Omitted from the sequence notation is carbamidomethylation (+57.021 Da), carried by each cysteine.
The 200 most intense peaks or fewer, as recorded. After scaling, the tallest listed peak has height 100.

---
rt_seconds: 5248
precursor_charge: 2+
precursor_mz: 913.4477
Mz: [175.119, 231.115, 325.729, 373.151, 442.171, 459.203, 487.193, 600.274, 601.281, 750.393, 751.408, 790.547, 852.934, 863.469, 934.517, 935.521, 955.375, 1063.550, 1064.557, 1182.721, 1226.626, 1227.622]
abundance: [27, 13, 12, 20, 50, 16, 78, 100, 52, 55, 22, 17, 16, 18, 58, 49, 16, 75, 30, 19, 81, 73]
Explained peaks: 175.12 y1, 231.12 a2, 373.15 b3, 487.19 b4, 600.27 b5, 601.28 b5 iso1, 750.39 y6, 863.47 y7, 934.52 y8, 935.52 y8 iso1, 1063.55 y9, 1064.56 y9 iso1, 1226.63 y10, 1227.62 y10 iso1
Top hit: [-17.0265]-QFNNLYEALGENFKR (confidence 99%)
Formula: C83H120N22O25 | Precursor error: +0.7 ppm | Backbone bonds with an ion: 8 of 14 | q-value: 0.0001 | Residues the ladder does not order: Q1-N3, G10-K14

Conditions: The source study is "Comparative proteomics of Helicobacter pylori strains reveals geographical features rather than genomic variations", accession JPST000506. Sample conditions: organism: Helicobacter pylori. Proteolytic enzyme: trypsin.